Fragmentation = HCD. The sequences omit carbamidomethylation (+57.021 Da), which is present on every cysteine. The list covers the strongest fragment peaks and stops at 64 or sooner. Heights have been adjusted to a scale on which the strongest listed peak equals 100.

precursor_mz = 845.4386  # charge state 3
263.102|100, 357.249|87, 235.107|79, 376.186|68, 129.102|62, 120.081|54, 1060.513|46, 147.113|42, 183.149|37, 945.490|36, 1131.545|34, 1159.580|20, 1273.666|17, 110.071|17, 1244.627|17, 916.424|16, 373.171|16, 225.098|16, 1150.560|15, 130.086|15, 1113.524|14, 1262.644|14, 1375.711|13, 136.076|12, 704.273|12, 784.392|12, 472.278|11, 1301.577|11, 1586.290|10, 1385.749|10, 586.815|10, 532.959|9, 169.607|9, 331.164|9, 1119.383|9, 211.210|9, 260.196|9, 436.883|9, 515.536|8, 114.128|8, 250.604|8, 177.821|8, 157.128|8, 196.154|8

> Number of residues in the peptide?
22 residues long.

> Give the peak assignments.
imm H (110.071); imm F (120.081); y1-H2O (129.102); y1-NH3 (130.086); imm Y (136.076); y1 (147.113); internal SH (225.098); a2 (235.107); y2 (260.196); b2 (263.102); y3 (357.249); internal KED (373.171); b3 (376.186); y4 (472.278); b7 (784.392); y8 (945.490); y9 (1060.513); b10-H2O (1131.545); y10 (1159.580); b11-H2O (1244.627); b11 (1262.644); b12 (1375.711); y12 (1385.749)

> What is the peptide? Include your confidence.
1. DFLALSHYTTILVDSEKEDPIK	99%